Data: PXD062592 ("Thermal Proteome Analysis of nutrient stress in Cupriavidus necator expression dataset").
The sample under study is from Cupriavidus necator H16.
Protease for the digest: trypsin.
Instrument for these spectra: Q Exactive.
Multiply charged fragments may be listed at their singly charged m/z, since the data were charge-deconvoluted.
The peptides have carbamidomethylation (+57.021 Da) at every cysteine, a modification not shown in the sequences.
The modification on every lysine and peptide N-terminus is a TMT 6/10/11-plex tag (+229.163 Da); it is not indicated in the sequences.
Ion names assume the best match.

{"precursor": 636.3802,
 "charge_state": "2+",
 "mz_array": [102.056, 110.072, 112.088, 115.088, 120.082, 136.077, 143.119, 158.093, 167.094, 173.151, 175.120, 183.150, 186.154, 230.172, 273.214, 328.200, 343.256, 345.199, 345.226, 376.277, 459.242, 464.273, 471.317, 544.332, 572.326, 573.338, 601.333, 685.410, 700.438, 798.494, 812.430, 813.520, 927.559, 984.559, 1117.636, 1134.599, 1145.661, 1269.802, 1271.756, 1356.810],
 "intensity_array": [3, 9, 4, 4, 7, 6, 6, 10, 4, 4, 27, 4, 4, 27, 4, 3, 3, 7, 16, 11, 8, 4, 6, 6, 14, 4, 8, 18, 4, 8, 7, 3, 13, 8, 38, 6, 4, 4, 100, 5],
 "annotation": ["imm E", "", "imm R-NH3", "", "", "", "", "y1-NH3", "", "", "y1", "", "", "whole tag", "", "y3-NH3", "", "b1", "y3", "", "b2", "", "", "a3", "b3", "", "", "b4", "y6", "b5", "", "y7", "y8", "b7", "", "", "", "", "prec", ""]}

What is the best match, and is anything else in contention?
1. DNLILEGIR (confident, 99%)